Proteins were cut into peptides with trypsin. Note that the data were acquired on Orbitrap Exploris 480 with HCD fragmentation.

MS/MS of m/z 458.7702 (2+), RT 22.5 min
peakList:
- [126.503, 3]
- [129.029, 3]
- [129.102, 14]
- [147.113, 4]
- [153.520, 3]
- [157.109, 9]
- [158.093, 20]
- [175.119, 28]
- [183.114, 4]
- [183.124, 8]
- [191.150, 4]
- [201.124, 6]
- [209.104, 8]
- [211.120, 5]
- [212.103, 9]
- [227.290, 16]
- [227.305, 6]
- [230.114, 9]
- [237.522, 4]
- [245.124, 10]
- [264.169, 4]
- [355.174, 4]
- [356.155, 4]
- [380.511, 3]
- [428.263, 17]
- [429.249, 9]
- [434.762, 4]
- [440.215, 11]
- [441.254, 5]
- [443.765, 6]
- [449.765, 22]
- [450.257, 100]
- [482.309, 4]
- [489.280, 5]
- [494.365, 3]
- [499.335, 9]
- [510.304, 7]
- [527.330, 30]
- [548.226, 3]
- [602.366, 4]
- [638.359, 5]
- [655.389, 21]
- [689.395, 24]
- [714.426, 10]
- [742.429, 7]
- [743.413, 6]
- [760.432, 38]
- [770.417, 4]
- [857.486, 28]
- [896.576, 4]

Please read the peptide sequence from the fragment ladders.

Precursor (2+) at m/z 458.7702: neutral mass 915.526 Da.

y series, C-terminal residue first, counted from water plus a proton (19.018):
y1 175.119: +156.101 = R
y? 489.280: +314.161 = a gap consistent with K + W
y? 602.366: +113.086 = L/I
y? 689.395: +87.029 = S
y? 760.432: +71.037 = A
Whole peptide (MH+) minus the last y ion: 156.10 = R

b ions read from the N-terminal end; the starting point is a proton (1.007):
b? 428.263: +427.256 = unidentified residues
b? 527.330: +99.067 = V
b? 655.389: +128.059 = Q
b? 742.429: +87.040 = S
From: last b ion; to: whole peptide (MH+ - H2O); difference: 156.09 = R

The assignment is RASLVQSR, and calculation gives its mass as 915.525 Da. Caveat: nothing in these steps tells L from I.

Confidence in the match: 99%
What each peak is:
157.109 → y1-H2O
158.093 → y1-NH3
175.119 → y1
183.114 → int(SL-H2O)
201.124 → int(SL)
211.120 → b2-NH3
245.124 → y2-NH3
264.169 → b5++
428.263 → b4
449.765 → p-H2O++
450.257 → p-NH3++
489.280 → y4
499.335 → a5
510.304 → b5-NH3
527.330 → b5
602.366 → y5
638.359 → b6-NH3
655.389 → b6
689.395 → y6
714.426 → a7
742.429 → b7
743.413 → y7-NH3
760.432 → y7